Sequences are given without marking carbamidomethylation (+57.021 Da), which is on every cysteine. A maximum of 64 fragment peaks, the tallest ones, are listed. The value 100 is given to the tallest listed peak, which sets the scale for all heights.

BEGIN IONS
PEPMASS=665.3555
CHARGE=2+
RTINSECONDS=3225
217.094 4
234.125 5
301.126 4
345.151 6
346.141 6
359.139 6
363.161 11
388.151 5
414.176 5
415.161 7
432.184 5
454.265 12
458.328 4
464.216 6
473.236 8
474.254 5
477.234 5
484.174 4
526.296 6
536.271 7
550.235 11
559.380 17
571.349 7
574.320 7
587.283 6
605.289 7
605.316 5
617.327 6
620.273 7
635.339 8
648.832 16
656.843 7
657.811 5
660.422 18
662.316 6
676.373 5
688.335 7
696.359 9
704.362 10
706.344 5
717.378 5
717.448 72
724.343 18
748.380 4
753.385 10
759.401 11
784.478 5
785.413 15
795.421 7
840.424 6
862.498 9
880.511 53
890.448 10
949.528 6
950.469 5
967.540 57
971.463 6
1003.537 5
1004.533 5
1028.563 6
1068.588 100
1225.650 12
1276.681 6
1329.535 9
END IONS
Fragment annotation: y4 458.328 | y5 559.380 | y6 660.422 | y7 717.448 | y8 880.511 | y9 967.540 | y10 1068.588 | b3 363.161 | y8-H2O 862.498 | y9-H2O 949.528 | b3-H2O 345.151 | b3-NH3 346.141 | b4-H2O 432.184 | a2 234.125 | p-NH3^2 656.843
Best match: NFTSYGTTLVVK, 0.99
Chemical formula: C61H96N14O19
Monoisotopic mass: 1328.6976 Da
Precursor mass error: -0.9 ppm
Bonds covered: 7 of 11
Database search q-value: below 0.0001

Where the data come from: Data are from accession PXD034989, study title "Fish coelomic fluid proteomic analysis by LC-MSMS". Cleaved with trypsin. Spectra were acquired on timsTOF Pro.